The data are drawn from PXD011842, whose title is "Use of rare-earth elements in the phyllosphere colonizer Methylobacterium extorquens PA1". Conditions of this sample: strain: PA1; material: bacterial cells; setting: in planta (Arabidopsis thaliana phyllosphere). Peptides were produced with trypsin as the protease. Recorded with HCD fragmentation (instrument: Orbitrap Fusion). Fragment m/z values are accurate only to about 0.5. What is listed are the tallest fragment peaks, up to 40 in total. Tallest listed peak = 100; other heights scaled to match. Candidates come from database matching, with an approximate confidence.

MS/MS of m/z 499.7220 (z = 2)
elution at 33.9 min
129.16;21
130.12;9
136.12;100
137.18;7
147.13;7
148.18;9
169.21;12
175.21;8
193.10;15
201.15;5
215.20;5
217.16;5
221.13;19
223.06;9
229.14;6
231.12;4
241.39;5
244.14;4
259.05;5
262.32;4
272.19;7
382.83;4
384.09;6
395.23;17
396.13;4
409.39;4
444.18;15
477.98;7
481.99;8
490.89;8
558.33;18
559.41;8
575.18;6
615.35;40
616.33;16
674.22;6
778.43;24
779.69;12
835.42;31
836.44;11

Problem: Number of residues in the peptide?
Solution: 8 residues in total.

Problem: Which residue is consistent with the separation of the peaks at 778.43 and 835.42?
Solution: Peak-to-peak difference 56.99; matches glycine (G), residue mass 57.02.

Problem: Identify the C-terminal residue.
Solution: R (arginine).

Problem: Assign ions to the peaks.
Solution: {"y1 +R": 175.21, "y3 +GY": 395.23, "y4 +Y": 558.33, "y5 +G": 615.35, "y6 +Y": 778.43, "y7 +G": 835.42, "b2 +YG": 221.13, "b3 +Y": 384.09, "a2": 193.10, "p-H2O++": 490.89, "y3 M+1": 396.13, "y4 M+1": 559.41, "y5 M+1": 616.33, "y7 M+1": 836.44}

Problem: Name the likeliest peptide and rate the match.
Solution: YGYGYGYR
Probability correct: 99%
Other possibilities: none in contention

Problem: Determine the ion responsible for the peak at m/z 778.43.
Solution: The peak at m/z 778.43 comes from y6, that is, the last 6 residues (YGYGYR), charge 1+.

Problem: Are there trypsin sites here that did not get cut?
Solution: None present.

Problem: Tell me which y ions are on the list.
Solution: y1, y3, y4, y5, y6 and y7.